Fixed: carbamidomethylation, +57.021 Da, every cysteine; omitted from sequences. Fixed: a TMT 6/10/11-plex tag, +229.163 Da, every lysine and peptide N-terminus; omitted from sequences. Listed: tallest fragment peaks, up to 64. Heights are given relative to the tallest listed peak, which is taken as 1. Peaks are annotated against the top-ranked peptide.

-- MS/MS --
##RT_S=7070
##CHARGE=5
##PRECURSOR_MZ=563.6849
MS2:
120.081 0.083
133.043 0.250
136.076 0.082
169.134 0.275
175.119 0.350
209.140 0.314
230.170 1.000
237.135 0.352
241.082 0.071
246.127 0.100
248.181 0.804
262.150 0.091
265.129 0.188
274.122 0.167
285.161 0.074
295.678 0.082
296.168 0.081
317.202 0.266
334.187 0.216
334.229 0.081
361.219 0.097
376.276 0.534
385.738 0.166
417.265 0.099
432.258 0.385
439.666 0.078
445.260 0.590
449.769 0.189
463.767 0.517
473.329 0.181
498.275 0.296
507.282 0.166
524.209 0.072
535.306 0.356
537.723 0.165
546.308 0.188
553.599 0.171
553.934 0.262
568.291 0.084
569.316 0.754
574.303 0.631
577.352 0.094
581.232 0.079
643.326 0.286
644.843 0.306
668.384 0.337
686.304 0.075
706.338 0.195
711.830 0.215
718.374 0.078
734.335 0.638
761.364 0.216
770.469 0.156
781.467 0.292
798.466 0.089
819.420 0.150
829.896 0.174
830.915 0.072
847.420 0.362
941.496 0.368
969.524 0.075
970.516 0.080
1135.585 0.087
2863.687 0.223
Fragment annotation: 175.12 y1 +R; 262.15 y2 +S; 361.22 y3 +V; 432.26 y4 +A; 569.32 y5 +H; 285.16 y5++; 668.38 y6 +V; 781.47 y7 +L; 941.50 y8 +C; 1135.59 y10 +GH; 568.29 y10++; 711.83 y13++ +DGD; 761.36 y14++ +V; 829.90 y15++ +H; 553.60 y15+++; 317.20 b1 +S; 445.26 b2 +Q; 574.30 b3 +E; 734.34 b4 +C; 847.42 b5 +L; 417.27 a2; 546.31 a3; 706.34 a4; 819.42 a5; 209.14 int VH-CO; 237.14 int VH; 246.13 int CL-CO; 274.12 int CL; 334.19 int PVH; 133.04 imm. C(cam); 230.17 whole tag; 553.93 y15+++ isotope
Suggested sequence: SQECLIPVHVDGDGHCLVHAVSR (99%)
PTMs: only the fixed ones
Elemental formula: C116[13C]4H193N36[15N]O37S2
Bond coverage: 17 of 22
Organism: Homo sapiens
Precursor neutral mass: 2813.388 Da
Residues whose order the peaks leave open: I6-V8, D11-D13, G14-H15

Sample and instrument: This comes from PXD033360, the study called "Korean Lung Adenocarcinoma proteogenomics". Sample origin: Homo sapiens. Sample details: material: lung tissue; clinical group: never-smoker lung adenocarcinoma without EGFR or ALK alteration; extract: tryptic peptides, high-pH reversed-phase fraction, global proteome; fraction: 6. Digestion enzyme: trypsin. Setup: Q Exactive, HCD.